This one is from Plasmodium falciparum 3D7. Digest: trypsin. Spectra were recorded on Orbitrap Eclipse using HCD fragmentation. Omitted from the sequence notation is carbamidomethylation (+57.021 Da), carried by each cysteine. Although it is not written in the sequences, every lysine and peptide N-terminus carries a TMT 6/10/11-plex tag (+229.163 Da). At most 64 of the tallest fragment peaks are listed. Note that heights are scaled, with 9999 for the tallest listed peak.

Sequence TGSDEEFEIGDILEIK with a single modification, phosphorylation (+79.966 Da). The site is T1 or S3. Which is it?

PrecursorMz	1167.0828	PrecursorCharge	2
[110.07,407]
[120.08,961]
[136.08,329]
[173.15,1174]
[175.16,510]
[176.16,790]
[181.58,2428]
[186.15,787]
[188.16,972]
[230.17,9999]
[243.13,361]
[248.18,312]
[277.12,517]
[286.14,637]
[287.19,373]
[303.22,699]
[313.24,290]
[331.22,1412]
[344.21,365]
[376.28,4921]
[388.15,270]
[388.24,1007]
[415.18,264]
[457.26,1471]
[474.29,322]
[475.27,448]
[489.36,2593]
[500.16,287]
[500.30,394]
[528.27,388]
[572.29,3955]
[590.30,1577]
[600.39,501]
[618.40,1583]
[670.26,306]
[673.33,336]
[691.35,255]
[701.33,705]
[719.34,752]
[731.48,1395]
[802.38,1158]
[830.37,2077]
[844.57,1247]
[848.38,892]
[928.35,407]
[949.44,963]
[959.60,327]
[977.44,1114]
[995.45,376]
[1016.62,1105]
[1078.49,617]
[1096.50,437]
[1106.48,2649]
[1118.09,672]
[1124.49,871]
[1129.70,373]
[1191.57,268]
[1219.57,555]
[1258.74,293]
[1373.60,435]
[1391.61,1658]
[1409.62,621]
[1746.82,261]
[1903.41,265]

On the basis of b1 at 331.22 and b2 at 388.24, the site that fits is S3, not T1. Site assignment: S3 (TGS[Phospho]DEEFEIGDILEIK).

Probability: 99%
Peak assignments: 376.28 -> y1 | 489.36 -> y2 | 618.40 -> y3 | 731.48 -> y4 | 844.57 -> y5 | 959.60 -> y6 | 1016.62 -> y7 | 1129.70 -> y8 | 1258.74 -> y9 | 331.22 -> b1 | 388.24 -> b2 | 670.26 -> b4 | 928.35 -> b6 | 600.39 -> y3-H2O | 457.26 -> b3-H3PO4 | 572.29 -> b4-H3PO4 | 701.33 -> b5-H3PO4 | 830.37 -> b6-H3PO4 | 977.44 -> b7-H3PO4 | 1106.48 -> b8-H3PO4 | 1219.57 -> b9-H3PO4 | 1391.61 -> b11-H3PO4 | 1746.82 -> b14-H3PO4 | 303.22 -> a1 | 1118.09 -> prec-H3PO4^2 | 243.13 -> int(EI) | 277.12 -> int(EF) | 286.14 -> int(IGD) | 415.18 -> int(EIGD) | 120.08 -> imm(F) | 230.17 -> whole tag